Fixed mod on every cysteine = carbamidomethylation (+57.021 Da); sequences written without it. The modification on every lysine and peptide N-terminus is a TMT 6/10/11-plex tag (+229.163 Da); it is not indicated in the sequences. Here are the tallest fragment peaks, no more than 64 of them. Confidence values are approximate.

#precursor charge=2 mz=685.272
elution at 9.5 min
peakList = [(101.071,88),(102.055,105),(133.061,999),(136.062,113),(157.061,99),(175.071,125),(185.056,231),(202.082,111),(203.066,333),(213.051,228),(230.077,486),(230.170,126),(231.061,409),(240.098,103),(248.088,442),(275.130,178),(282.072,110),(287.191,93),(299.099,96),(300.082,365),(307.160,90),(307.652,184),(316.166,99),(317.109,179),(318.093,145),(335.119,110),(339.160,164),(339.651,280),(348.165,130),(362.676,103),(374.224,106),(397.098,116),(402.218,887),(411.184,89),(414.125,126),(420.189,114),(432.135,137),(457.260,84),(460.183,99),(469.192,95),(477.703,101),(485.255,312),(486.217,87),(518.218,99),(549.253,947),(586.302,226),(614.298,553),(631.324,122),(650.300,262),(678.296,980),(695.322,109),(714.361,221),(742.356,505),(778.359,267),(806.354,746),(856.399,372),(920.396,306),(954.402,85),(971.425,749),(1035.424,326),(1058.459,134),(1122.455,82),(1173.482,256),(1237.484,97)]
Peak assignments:
imm Q	101.071
imm E	102.055
y1	133.061
internal DS-CO	175.071
internal DS-H2O	185.056
internal DS	203.066
y2-H2O	230.077
cleaved tag	230.170
y2-NH3	231.061
y2	248.088
b1	287.191
y3-H2O	317.109
y3-NH3	318.093
y3	335.119
a2	374.224
b2	402.218
y4-H2O	432.135
b3-CH4SO	485.255
b3	549.253
b4-CH4SO	614.298
a4	650.300
b4	678.296
b5-CH4SO	742.356
a5	778.359
b5	806.354
b6-CH4SO	856.399
b6	920.396
b7-CH4SO	971.425
b7	1035.424
b8-CH4SO	1058.459
b8	1122.455
b9-CH4SO	1173.482
b9	1237.484
Candidate: GDM[+15.9949]EQNDSDN
Certainty: 99%
Mods: oxidation on M3
Share of listed intensity explained: 74%
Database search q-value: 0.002
Source protein: Ras GTPase-activating protein-binding protein 2 (G3BP2, Q9UN86)
Precursor neutral mass: 1368.529 Da
Cleavage: one end was not made by the enzyme

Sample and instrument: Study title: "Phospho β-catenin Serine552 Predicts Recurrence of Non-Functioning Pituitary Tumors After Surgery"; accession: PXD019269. Sample species: Homo sapiens. The digest was prepared with trypsin. MS instrument: LTQ Orbitrap | fragmentation: HCD.